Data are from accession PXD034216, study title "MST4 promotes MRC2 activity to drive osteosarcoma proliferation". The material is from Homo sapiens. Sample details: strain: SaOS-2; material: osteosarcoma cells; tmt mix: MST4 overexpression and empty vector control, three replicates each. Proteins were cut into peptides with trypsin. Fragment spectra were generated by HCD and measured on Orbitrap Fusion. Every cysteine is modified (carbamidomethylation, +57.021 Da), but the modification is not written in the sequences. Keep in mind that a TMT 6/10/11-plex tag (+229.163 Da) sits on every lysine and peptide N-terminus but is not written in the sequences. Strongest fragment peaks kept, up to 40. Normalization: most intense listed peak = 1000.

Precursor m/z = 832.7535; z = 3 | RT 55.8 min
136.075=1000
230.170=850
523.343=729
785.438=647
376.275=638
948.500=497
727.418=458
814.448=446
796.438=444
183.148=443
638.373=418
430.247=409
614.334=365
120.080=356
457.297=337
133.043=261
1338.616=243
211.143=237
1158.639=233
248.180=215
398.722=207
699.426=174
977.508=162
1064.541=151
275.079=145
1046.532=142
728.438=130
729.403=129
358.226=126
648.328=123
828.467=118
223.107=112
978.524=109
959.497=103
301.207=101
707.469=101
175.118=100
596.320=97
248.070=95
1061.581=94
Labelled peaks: Imm-F = 120.080 | Imm-C(cam) = 133.043 | Imm-Y = 136.075 | internal PL-CO = 183.148 | internal PL = 211.143 | whole tag = 230.170 | internal SC = 248.070 | internal CN = 275.079 | b1 = 301.207 | y1 = 376.275 | b2 = 430.247 | y2 = 523.343 | b4-H2O = 596.320 | b4 = 614.334 | y3 = 638.373 | a5 = 699.426 | b5 = 727.418 | y4 = 785.438 | b6-H2O = 796.438 | b6 = 814.448 | y5 = 948.500 | b7-H2O = 959.497 | b7 = 977.508 | b8-H2O = 1046.532 | y6 = 1061.581 | b8 = 1064.541 | y7 = 1158.639 | b10 = 1338.616
Proposed peptides:
1) AEPSISYSCNPLYFDFK - 0.99
Mods: only the fixed ones
Mass error: -2.5 ppm
Source protein: G patch domain-containing protein 8 (GPATCH8, Q9UKJ3)
Precursor neutral mass: 2495.239 Da